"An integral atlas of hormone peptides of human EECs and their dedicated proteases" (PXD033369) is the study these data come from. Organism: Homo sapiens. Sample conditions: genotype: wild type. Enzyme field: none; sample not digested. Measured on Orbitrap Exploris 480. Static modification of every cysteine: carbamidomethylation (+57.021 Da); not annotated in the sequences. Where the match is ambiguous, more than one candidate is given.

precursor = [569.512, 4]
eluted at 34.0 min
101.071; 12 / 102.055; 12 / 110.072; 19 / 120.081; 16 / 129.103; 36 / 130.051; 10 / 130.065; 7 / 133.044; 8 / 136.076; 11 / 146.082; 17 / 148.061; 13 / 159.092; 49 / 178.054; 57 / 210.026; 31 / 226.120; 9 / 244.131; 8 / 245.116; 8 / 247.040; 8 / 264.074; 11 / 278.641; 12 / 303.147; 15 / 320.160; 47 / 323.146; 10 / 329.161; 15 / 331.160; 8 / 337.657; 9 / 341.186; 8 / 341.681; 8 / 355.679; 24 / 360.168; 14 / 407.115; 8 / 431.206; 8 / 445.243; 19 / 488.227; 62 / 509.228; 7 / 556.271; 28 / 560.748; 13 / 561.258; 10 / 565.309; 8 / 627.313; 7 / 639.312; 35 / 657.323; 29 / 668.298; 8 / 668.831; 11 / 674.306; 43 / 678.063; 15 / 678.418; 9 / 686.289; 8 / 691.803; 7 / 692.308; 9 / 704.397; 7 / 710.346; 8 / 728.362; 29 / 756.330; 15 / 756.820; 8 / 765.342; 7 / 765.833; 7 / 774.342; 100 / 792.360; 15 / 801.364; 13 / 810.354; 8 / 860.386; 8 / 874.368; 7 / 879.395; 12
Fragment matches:
774.342,y14^2
488.227,y5
159.092,Imm-W
320.160,b6-H2O^2
674.306,y6
639.312,b6-H2O
657.323,b6
728.362,b7
556.271,b5
355.679,b7-H2O^2
110.072,Imm-H
120.081,Imm-F
792.360,b15-H2O^2
303.147,y2
329.161,b6^2
360.168,y3
801.364,b15^2
278.641,b5^2
101.071,Imm-Q
323.146,internal GAGH
226.120,b2-H2O
337.657,y6^2
860.386,y16^2
244.131,b2
431.206,y4
668.298,y12^2
133.044,Imm-C(cam)
331.160,b3
710.346,b7-H2O
627.313,b12^2
765.833,y14-NH3^2
765.342,y14-H2O^2
Peptide matches: {"KDSPQTAPDKGQCSTWGAGHF": "near certain"}
Modifications: only the fixed ones
Chemical formula: C97H143N29O33S
Theoretical neutral mass: 2274.0124 Da
Share of listed intensity explained: 62%
Backbone bonds with an ion: 12 of 20
Protein match: Mucin-6 (MUC6, Q6W4X9)
Position in protein: 33-53
Species: Homo sapiens
Measured neutral mass: 2274.019 Da